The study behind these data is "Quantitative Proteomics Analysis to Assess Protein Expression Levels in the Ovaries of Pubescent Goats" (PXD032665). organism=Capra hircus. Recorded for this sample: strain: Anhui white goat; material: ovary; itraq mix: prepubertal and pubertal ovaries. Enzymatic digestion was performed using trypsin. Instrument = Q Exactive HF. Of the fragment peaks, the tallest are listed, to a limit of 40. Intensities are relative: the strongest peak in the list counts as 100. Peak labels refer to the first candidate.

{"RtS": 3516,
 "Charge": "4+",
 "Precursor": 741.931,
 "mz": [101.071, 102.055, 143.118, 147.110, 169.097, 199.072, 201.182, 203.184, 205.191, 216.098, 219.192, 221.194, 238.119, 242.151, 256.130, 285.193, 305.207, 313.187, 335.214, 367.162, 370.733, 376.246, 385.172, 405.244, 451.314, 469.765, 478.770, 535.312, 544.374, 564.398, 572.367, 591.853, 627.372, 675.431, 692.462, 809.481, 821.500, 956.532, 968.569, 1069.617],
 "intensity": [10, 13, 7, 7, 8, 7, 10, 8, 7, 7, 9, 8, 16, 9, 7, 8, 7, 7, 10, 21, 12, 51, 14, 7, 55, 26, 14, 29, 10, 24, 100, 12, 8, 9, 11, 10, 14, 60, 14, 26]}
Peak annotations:
| m/z | ion |
|---|---|
| 451.31 | y1 +K(+304.21) |
| 564.40 | y2 +L |
| 692.46 | y3 +Q |
| 821.50 | y4 +E |
| 968.57 | y5 +F |
| 376.25 | b1 +(+304.21)-A |
| 572.37 | b3 +PV |
| 956.53 | b7 |
| 1069.62 | b8 +L |
| 675.43 | y3-17 |
| 809.48 | b6-18 |
| 544.37 | a3 |
| 169.10 | PA internal |
| 216.10 | SQ internal |
| 238.12 | PAS-18 internal |
| 242.15 | QL internal |
| 256.13 | PAS internal |
| 313.19 | LAAG internal |
| 385.17 | PASE internal |
| 101.07 | immonium Q |
| 102.06 | immonium E |
Top hit: (+304.21)-APVPASELLAAGILSSSQFEQLK(+304.21) 90%
Formula: C120[13C]14H222N32[15N]2O40; Calculated monoisotopic mass: 2963.6793 Da; Share of listed intensity explained: 69%; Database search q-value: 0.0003; Observed mass: 2963.695 Da; Stretches of unproven order: P2-V3, P4-E7, L9-Q18